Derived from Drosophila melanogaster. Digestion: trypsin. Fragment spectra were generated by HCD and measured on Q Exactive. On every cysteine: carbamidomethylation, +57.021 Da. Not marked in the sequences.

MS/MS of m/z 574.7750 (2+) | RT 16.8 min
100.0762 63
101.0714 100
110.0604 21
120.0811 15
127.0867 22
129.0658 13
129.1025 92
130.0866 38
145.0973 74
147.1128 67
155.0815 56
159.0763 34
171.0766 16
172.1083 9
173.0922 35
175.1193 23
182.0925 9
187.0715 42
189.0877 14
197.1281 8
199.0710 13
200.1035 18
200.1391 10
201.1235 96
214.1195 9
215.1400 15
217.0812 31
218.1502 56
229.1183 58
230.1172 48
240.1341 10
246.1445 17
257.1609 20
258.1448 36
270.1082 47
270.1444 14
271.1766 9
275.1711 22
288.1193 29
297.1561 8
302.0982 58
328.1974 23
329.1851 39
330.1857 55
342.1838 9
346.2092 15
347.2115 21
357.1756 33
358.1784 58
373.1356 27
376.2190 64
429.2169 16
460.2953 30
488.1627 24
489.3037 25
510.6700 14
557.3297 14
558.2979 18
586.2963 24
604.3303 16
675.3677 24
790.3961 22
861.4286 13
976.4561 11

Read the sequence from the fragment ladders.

The neutral mass is 1147.535 Da for the 2+ precursor at m/z 574.7750.

y-ion ladder, read starting at the C-terminus, from H2O plus a proton (19.018):
y1 147.1128: +128.0950 = K
y2 275.1711: +128.0583 = Q
y3 376.2190: +101.0479 = T
y4 489.3037: +113.0847 = L/I
y5 604.3303: +115.0266 = D
y6 675.3677: +71.0374 = A
y7 790.3961: +115.0284 = D
y8 861.4286: +71.0325 = A
y9 976.4561: +115.0275 = D
Delta mass, final y ion to intact peptide (MH+): 172.09 = tentatively A + T, order unknown

Reading from the N-terminal end, the b series starts at a proton (1.007):
b2 173.0922: +172.0849 = tentatively A + T, order unknown
b3 288.1193: +115.0271 = D

Combined: [172.0849 Da]DADADLTQK. These steps give only the mass of each gap. Each L may be isoleucine.

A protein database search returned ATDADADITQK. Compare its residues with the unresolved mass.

- AT: calculated 172.085, observed 172.0849
Calculated mass 1147.536 Da; observed 1147.535 Da.

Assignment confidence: almost certain, 99%
Peak identities:
101.0714: Q immonium
129.1025: y1-H2O
130.0866: y1-NH3
145.0973: a2
147.1128: y1
155.0815: b2-H2O
173.0922: b2
257.1609: y2-H2O
258.1448: y2-NH3
270.1082: b3-H2O
275.1711: y2
288.1193: b3
302.0982: DAD internal
329.1851: y6-H2O^2+
373.1356: DADA internal
376.2190: y3
489.3037: y4
604.3303: y5
675.3677: y6
790.3961: y7
861.4286: y8
976.4561: y9